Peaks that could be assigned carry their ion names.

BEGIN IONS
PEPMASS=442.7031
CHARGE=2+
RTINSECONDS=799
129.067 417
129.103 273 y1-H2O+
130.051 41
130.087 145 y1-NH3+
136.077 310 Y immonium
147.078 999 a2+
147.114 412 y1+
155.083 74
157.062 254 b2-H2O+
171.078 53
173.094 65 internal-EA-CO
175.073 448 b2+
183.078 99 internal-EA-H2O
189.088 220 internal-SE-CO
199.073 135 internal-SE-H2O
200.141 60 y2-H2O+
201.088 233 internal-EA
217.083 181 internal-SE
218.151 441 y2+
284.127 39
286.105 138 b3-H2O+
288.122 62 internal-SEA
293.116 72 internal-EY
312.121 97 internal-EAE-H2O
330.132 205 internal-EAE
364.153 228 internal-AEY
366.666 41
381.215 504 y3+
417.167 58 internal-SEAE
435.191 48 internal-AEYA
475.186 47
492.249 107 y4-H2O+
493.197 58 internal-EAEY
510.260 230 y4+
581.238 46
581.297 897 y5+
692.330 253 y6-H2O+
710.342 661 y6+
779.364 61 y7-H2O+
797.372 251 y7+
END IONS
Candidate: SSEAEYAK
Certainty: very high, 99%
Other possibilities: none
Elemental formula: C37H57N9O16
Share of listed intensity explained: 92%
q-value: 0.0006
From protein: 40S ribosomal protein S6 (LOC113503306, A0A7E5WJQ8)
Residues: 208-215
Species: Trichoplusia ni
Neutral mass: 883.392 Da

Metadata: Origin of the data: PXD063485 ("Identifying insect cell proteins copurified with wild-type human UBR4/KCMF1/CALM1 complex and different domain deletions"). The sample was prepared from Trichoplusia ni. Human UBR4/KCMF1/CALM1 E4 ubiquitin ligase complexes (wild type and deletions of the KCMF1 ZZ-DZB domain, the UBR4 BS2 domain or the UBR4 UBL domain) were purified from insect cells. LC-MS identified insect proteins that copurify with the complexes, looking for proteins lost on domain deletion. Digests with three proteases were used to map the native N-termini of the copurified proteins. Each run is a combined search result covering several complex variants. Experimental condition: strain: High Five cells; material: purified recombinant human UBR4/KCMF1/CALM1 complex with copurified insect proteins; extract: HisTrap affinity and size-exclusion purification. Proteins were digested with trypsin. The instrument was Orbitrap Exploris 480, and the fragmentation method was HCD.